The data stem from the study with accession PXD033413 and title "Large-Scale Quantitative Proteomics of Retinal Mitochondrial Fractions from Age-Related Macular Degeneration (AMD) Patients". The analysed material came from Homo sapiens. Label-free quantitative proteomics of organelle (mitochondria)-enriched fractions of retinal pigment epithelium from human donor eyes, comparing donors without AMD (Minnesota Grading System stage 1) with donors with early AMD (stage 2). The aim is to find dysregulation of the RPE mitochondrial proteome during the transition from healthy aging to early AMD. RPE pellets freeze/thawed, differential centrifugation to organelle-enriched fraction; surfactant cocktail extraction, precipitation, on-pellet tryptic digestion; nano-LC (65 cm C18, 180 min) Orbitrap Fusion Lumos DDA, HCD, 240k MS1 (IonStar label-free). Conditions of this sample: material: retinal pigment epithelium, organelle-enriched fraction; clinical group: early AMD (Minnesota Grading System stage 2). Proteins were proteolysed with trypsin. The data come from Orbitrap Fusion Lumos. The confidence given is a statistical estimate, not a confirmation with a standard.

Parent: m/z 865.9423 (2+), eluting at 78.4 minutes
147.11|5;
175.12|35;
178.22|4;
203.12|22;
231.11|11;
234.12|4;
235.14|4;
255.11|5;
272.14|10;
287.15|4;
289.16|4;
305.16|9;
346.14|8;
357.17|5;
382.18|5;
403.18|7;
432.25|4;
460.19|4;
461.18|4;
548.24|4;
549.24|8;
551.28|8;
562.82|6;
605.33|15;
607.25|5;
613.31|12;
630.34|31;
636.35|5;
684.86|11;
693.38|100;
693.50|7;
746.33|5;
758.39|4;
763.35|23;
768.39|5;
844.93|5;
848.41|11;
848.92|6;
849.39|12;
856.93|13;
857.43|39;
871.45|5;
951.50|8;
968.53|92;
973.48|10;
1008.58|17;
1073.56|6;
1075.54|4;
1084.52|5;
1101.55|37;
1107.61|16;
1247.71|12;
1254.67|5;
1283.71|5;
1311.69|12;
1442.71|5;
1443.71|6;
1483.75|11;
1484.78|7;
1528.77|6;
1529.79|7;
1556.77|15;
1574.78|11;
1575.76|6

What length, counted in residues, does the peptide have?
Length: 14 residues.

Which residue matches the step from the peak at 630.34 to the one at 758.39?
The gap is 128.05, which matches glutamine (Q), residue mass 128.06.

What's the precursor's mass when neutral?
1729.870 Da, i.e. (m/z − 1.00728) × 2.

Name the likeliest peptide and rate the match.
#1 MVDNFRPLQPLMNR (very high)

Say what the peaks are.
y1 = 175.12 | a2 = 203.12 | b2 = 231.11 | y2-17 = 272.14 | y2 = 289.16 | b3 = 346.14 | y3-17 = 403.18 | b4 = 460.19 | b9^2 = 551.28 | y9^2 = 562.82 | b5 = 607.25 | y5-17 = 613.31 | y5 = 630.34 | y10^2 = 636.35 | y11-17^2 = 684.86 | y11^2 = 693.38 | b6-17 = 746.33 | y6 = 758.39 | b6 = 763.35 | p-18^2 = 856.93 | p-17^2 = 857.43 | y8-17 = 951.50 | y8 = 968.53 | b8 = 973.48 | a9 = 1073.56 | b9-17 = 1084.52 | b9 = 1101.55 | y9-17 = 1107.61 | y10-17 = 1254.67 | b11 = 1311.69 | b12 = 1442.71 | b12 M+1 = 1443.71 | y12-17 = 1483.75 | a13 = 1528.77 | b13 = 1556.77

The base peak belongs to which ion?
At m/z 693.38: y11^2, corresponding to the last 11 residues (NFRPLQPLMNR), charge 2+.

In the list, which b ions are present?
b2, b3, b4, b5, b6, b8, b9, b11, b12 and b13.